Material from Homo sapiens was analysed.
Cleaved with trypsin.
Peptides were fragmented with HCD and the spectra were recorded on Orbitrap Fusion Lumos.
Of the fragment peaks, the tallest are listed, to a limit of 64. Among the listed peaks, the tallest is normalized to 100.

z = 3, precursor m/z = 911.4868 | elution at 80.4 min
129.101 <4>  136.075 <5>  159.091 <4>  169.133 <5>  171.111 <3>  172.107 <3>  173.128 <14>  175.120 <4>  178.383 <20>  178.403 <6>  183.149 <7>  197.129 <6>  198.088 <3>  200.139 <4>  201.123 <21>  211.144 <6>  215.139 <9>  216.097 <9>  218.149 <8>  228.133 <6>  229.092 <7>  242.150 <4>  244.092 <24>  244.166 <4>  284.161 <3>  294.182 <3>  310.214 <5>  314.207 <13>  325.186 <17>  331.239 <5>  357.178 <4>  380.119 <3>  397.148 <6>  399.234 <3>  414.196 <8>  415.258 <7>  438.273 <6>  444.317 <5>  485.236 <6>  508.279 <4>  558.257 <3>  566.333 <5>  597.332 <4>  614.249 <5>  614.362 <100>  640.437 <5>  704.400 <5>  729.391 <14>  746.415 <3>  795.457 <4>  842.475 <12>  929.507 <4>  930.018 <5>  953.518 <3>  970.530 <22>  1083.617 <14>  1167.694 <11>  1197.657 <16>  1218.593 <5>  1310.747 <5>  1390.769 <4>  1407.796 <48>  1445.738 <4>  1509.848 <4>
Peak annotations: b2 244.092 | y2-NH3 201.123 | int. LNP 325.186 | y3-NH3 314.207 | a2 216.097 | y2 218.149 | b4 414.196 | b5 485.236 | y4 444.317 | y6 640.437 | int. PVL 310.214 | immonium Y 136.075 | int. LGA 242.150 | b3 357.178 | y2-H2O 200.139 | immonium W 159.091 | y17++ 929.507 | y1-H2O 129.101
Possible peptides: {"[Carbamidomethyl]-ADLGAYLNPRPPAPEAWSEPVLLAK": "35%"}
Neutral mass: 2731.439 Da